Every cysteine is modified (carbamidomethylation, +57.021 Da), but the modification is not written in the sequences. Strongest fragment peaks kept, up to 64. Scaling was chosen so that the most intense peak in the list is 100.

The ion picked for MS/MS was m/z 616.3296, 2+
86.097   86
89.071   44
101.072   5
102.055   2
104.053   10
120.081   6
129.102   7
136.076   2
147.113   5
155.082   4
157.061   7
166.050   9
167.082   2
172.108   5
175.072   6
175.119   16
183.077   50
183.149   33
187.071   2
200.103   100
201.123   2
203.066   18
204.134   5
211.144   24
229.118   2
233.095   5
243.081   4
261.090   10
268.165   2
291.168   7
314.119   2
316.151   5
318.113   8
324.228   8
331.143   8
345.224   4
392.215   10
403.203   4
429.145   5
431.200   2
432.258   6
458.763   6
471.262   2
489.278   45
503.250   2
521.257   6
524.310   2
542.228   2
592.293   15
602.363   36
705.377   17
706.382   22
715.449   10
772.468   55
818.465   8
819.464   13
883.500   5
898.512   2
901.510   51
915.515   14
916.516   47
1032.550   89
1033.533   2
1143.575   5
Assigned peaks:
86.097,imm. L/I
101.072,imm. Q
102.055,imm. E
104.053,imm. M
172.108,a(2)
175.119,y(1)
183.077,b(2)-17
187.071,int(EG)
200.103,b(2)
233.095,int(ME-28)
243.081,int(ME-18)
261.090,int(ME)
314.119,b(3)-17
318.113,int(MEG)
331.143,b(3)
345.224,y(3)
432.258,y(4)
489.278,y(5)
602.363,y(6)
715.449,y(7)
772.468,y(8)
883.500,y(9)-18
901.510,y(9)
1032.550,y(10)
1143.575,y(11)-17
Likeliest peptide: AQMEGLLGSGLR - almost certain, 99%
Modifications: none; Calculated monoisotopic mass: 1230.6391 Da; Mass error: +4.5 ppm; Observed mass: 1230.645 Da; Order not shown by the fragments: A1-Q2, G10-L11
Further peaks fit a co-eluting peptide: SDLPLLAETSGK/2 at m/z 615.83, with y(1) 147.113, b(2) 203.066, y(2) 204.134, y(3) 291.168, b(3) 316.151, y(4) 392.215, y(5) 521.257, y(6) 592.293, y(7) 705.377, y(8) 818.465, y(9) 915.515

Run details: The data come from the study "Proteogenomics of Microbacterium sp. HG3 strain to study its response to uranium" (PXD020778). Taxonomy: Microbacterium sp. Experimental condition: strain: HG3. Proteins were proteolysed with trypsin. The mass spectrometer used for acquisition was Q Exactive HF.